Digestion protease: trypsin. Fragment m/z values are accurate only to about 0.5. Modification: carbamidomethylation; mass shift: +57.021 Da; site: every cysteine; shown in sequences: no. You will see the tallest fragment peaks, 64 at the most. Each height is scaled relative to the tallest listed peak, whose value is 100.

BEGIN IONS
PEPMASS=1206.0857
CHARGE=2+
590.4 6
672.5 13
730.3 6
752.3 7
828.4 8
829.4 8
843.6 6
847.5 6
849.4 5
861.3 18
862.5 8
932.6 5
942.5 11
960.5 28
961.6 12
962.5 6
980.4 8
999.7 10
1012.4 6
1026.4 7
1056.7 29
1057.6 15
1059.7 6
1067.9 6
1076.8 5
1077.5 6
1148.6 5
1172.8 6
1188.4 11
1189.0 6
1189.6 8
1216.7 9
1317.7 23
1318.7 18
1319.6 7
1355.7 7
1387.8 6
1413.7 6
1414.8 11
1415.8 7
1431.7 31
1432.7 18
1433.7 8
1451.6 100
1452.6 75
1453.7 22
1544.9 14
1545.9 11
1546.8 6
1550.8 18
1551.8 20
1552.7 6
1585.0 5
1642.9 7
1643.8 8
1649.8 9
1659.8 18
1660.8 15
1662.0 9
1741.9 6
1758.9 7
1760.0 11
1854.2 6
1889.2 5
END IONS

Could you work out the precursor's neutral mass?
(m/z − 1.00728) × 2 = 2410.157 Da.

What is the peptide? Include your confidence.
MQTYEVDLNTCGPMVLDALIK
Assignment confidence: 99%

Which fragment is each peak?
mz,ion
672.5,y6
752.3,b6
849.4,b7-H2O
980.4,b8
999.7,y9
1056.7,y10
1057.6,y10 isotope
1077.5,b9-NH3
1216.7,y11
1317.7,y12
1318.7,y12 isotope
1355.7,b11
1413.7,y13-H2O
1414.8,y13-NH3
1415.8,y13-NH3 isotope
1431.7,y13
1432.7,y13 isotope
1544.9,y14
1545.9,y14 isotope
1642.9,y15-NH3
1643.8,y15-NH3 isotope
1659.8,y15
1660.8,y15 isotope
1741.9,y16-NH3
1758.9,y16

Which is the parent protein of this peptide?
Succinate dehydrogenase [ubiquinone] iron-sulfur subunit, mitochondrial (A0A8W8KI85), residues 57 to 77 (not unique: other genes encoding it, 4).

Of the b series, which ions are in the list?
b6, b8 and b11.

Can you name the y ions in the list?
y6, y9, y10, y11, y12, y13, y14, y15 and y16.

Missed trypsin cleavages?
There are none.